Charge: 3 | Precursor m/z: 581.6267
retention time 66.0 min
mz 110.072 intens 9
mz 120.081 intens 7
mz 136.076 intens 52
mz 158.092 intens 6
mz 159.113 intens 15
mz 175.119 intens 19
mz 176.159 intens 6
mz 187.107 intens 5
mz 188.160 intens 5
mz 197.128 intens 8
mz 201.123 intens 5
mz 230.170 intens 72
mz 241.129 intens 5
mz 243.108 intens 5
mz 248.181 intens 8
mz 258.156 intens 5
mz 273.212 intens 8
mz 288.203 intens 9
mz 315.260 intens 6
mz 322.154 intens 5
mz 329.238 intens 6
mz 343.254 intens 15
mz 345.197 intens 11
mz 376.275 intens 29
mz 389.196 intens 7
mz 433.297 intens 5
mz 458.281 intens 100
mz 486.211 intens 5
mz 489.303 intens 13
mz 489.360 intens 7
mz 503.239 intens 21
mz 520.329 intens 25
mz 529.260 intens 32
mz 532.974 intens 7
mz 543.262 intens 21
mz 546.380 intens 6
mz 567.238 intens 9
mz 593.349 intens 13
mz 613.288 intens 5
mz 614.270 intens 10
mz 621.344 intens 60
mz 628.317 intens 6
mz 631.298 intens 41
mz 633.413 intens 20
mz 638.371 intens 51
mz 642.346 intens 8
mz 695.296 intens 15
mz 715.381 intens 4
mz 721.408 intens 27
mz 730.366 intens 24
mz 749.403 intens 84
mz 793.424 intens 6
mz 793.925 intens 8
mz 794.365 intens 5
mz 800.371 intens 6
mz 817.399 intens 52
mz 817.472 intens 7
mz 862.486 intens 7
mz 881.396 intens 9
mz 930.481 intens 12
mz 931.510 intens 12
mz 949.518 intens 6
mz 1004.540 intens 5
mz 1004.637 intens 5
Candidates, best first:
1) [TMT6plex]-LDYQISVQNMM[Oxidation]R [80%]
2) [TMT6plex]-LDYQISVQNM[Oxidation]MR [20%]
Localization is not certain.
Precursor neutral mass: 1741.858 Da
Ion assignments (top candidate): Imm-Y (136.076), y1-NH3 (158.092), y1 (175.119), cleaved tag (230.170), y2-CH4SO (258.156), a1 (315.260), y2 (322.154), b1 (343.254), y3-CH4SO (389.196), b2 (458.281), y4-CH4SO (503.239), y4 (567.238), a3 (593.349), b3 (621.344), y5-CH4SO (631.298), y5 (695.296), a4 (721.408), y6-CH4SO (730.366), b4 (749.403), y6 (794.365), y7-CH4SO (817.399), b5 (862.486), y7 (881.396), y8-CH4SO (930.481), b6-H2O (931.510), b6 (949.518)

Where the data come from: Organism(s): Equus caballus. Snap-frozen gluteal muscle in RIPA buffer; FASP trypsin digest; C18 desalting; TMT10 labelling, pooled; OFFGEL fractionation into 12 fractions; EASY-nLC 1200 C18 nano-LC; Q Exactive HF-X, top 20 HCD. Sample conditions: strain: Warmblood; material: gluteus medius muscle; mixed groups: myofibrillar myopathy and control horses in one TMT10 set; extract: RIPA buffer protein extract, tryptic peptides. Protease for the digest: trypsin.